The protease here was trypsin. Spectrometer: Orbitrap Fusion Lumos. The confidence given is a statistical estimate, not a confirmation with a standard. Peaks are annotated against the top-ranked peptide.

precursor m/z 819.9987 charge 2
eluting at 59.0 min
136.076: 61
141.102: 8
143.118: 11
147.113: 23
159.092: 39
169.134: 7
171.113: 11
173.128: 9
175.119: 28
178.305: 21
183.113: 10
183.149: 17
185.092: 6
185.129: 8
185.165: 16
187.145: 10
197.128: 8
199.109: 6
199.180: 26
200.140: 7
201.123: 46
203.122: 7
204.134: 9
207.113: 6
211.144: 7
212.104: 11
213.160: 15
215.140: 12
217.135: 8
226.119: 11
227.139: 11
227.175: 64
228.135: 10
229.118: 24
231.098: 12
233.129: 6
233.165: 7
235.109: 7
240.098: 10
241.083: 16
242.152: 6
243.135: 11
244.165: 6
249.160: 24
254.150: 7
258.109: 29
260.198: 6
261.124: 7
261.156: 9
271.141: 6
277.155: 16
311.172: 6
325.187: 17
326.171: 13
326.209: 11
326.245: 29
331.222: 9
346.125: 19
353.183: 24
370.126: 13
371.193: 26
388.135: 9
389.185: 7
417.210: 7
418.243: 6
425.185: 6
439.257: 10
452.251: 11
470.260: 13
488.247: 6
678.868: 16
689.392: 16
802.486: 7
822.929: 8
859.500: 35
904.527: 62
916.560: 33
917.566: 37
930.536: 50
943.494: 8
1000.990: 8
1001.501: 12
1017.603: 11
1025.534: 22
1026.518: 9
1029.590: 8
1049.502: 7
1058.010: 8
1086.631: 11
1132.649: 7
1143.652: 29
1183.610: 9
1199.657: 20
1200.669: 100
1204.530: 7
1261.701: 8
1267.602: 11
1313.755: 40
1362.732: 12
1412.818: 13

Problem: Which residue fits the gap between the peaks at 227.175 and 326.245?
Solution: With a residue mass of 99.068, valine (V) matches the gap of 99.070.

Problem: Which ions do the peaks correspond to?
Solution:
175.119 → y1
418.243 → y4
689.392 → y7
802.486 → y8
859.500 → y9
930.536 → y10
1086.631 → y12
1143.652 → y13
1200.669 → y14
1313.755 → y15
1412.818 → y16
227.175 → b2
326.245 → b3
199.180 → a2
228.135 → int. IGG
242.152 → int. AGL
271.141 → int. GGGV

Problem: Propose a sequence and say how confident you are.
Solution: ILVIGGGVAGLSAIATAR
How sure: 99%

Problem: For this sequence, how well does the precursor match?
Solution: Against the calculated m/z of 819.9987, the error is 0.0 ppm.

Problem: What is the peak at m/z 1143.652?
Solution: The m/z 1143.652 peak is y13, meaning the last 13 residues (GGVAGLSAIATAR), charge 1+.

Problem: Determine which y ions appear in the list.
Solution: y1, y4, y7, y8, y9, y10, y12, y13, y14, y15 and y16.

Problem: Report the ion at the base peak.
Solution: Peak m/z 1200.669 -> y14: the last 14 residues (GGGVAGLSAIATAR), charge 1+.